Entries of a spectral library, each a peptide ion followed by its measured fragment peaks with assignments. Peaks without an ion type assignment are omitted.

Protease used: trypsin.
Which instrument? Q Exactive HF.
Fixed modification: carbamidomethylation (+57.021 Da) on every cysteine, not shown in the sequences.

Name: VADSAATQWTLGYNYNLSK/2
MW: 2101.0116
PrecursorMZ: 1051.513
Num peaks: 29
130.086 9 y1-17
147.113 26 y1
171.113 19 b2
230.114 25 internal TQ
234.145 44 y2
256.092 25 internal ADS-18
274.103 11 internal ADS
286.139 21 b3
345.140 36 internal ADSA
347.228 11 y3
373.171 19 b4
444.208 26 b5
461.270 38 y4
515.246 24 b6
598.283 22 b7-18
624.335 31 y5
726.342 20 b8-18
738.375 50 y6
901.438 25 y7
958.461 100 y8
1071.547 41 y9
1172.593 73 y10
1358.670 62 y11
1469.709 12 y12-17
1486.728 24 y12
1587.776 26 y13
1588.787 35 y13+i
1658.811 20 y14
1729.861 9 y15
Assignment confidence: secure

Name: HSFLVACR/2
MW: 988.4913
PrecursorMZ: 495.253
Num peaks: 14
110.071 100 imm. H
120.080 15 imm. F
158.092 4 y1-17
175.118 34 y1
197.103 11 a2
225.098 46 b2
389.159 9 y3-17
406.187 8 y3
485.247 4 b4
486.244 30 prec-18^2
505.253 11 y4
618.340 17 y5
765.406 53 y6
852.437 60 y7
Assignment confidence: secure

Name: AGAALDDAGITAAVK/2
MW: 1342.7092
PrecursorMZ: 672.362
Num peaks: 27
129.066 21 b2
129.102 27 y1-18
130.086 7 y1-17
143.081 6 internal AA
147.112 14 y1
157.133 12 internal AL-28
185.128 10 internal AL
200.102 100 b3
226.118 16 internal TAA-18
243.145 36 a4
244.129 6 internal TAA
246.181 10 y2
271.139 61 b4
300.155 7 internal ALD
313.186 13 internal GAAL
317.218 14 y3
356.229 25 a5
384.223 9 b5
388.254 14 y4
489.302 27 y5
602.383 7 y6
659.406 34 y7
730.444 27 y8
845.471 40 y9
960.497 100 y10
1073.581 55 y11
1144.622 17 y12
Assignment confidence: secure

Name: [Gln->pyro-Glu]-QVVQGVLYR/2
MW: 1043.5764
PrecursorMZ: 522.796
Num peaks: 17
101.071 7 imm. Q
136.076 17 imm. Y
175.119 45 y1
183.112 33 a2
200.139 7 internal VQ-28
211.107 23 b2
228.134 56 internal VQ
282.180 8 a3
310.174 19 b3
321.154 7 y2-17
338.181 35 y2
451.266 57 y3
495.255 23 b5
550.335 7 y4
607.354 100 y5
718.387 23 y6-17
735.412 44 y6
Assignment confidence: secure